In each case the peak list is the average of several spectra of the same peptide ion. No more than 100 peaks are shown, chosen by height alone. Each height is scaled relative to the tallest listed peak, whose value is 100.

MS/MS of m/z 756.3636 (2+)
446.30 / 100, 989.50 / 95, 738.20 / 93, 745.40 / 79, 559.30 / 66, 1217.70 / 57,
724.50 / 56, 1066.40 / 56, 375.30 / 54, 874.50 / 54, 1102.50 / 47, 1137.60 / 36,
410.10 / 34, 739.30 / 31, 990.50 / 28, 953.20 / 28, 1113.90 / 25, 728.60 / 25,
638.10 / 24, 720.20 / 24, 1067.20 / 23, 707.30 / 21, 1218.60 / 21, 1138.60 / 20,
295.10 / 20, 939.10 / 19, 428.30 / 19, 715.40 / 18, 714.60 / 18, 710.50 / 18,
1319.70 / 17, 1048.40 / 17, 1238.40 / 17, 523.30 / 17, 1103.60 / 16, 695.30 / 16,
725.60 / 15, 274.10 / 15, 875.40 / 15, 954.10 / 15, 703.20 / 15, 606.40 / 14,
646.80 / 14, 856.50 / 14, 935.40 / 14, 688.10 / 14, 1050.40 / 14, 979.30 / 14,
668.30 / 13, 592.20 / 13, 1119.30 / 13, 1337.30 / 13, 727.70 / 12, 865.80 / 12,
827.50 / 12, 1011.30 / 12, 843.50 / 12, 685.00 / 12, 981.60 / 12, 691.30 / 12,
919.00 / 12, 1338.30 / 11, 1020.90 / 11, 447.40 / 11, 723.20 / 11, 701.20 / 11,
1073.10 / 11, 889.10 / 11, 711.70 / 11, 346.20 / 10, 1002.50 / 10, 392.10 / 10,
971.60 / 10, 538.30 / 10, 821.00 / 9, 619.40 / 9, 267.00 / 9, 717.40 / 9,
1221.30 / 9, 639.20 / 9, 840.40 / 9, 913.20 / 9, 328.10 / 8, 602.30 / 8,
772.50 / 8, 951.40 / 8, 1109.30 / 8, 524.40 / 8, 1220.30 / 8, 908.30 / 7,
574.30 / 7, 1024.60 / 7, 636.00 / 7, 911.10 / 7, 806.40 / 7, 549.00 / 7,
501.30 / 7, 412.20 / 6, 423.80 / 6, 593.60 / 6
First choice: M[+15.9949]FDLDEWIATVR - very strong
Calculated monoisotopic mass: 1510.7126 Da | Intensity explained: 47% | Cleavages seen: 9 of 11 | Protein: Serine/threonine-protein phosphatase ppe1 (ppe1, P36614) | Protein's organism: Schizosaccharomyces pombe | Order not shown by the fragments: M1-F2, V11-R12
Interpreted peaks:
* 274.10 = y2 +VR
* 375.30 = y3 +T
* 446.30 = y4 +A
* 559.30 = y5 +I
* 745.40 = y6 +W
* 874.50 = y7 +E
* 989.50 = y8 +D
* 1102.50 = y9 +L
* 1217.70 = y10 +D
* 295.10 = b2 +M[+15.9949]F
* 410.10 = b3 +D
* 523.30 = b4 +L
* 638.10 = b5 +D
* 1066.40 = b8 +EWI
* 1137.60 = b9 +A
* 392.10 = b3-H2O
* 935.40 = b7-H2O
* 1048.40 = b8-H2O
* 267.00 = a2
* 447.40 = y4 M+1
* 524.40 = b4 M+1
* 639.20 = b5 M+1
* 875.40 = y7 M+1
* 990.50 = y8 M+1
* 1103.60 = y9 M+1
* 1138.60 = b9 M+1
* 1218.60 = y10 M+1

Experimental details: Species of origin: Schizosaccharomyces pombe. Precursor fragmentation: CID. Fragment m/z values are accurate only to about 0.5.